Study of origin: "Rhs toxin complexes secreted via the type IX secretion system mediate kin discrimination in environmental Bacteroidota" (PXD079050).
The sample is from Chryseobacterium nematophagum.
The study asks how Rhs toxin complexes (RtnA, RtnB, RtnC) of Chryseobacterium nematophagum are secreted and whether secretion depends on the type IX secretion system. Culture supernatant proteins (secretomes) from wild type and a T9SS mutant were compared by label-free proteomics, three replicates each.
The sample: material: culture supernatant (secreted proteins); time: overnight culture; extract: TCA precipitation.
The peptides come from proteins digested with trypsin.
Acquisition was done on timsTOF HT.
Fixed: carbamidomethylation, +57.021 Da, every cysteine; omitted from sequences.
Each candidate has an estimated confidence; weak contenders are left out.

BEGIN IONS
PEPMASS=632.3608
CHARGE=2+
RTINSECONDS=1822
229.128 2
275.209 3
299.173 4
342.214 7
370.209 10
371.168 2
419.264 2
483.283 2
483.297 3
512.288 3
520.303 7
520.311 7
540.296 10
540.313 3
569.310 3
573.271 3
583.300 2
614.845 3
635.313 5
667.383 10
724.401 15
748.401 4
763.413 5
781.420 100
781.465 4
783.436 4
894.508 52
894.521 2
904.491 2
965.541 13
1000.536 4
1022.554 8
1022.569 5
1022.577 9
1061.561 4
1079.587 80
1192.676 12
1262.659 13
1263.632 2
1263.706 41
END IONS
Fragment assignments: {"275.21": "y2", "419.26": "y4", "520.31": "y5", "667.38": "y6", "724.40": "y7", "781.42": "y8", "894.51": "y9", "965.54": "y10", "483.28": "y10++", "1022.57": "y11", "1079.59": "y12", "540.30": "y12++", "1192.68": "y13", "299.17": "b4", "370.21": "b5", "483.30": "b6", "540.31": "b7", "763.41": "y8-H2O", "342.21": "a5", "1263.71": "prec"}
Plausible peptides:
1. ALGGALGGFTSGKK [0.99]
Intensity explained: 82% | Bonds covered: 11 of 13 | Taxon: Chryseobacterium nematophagum | Residues whose order the peaks leave open: S11-G12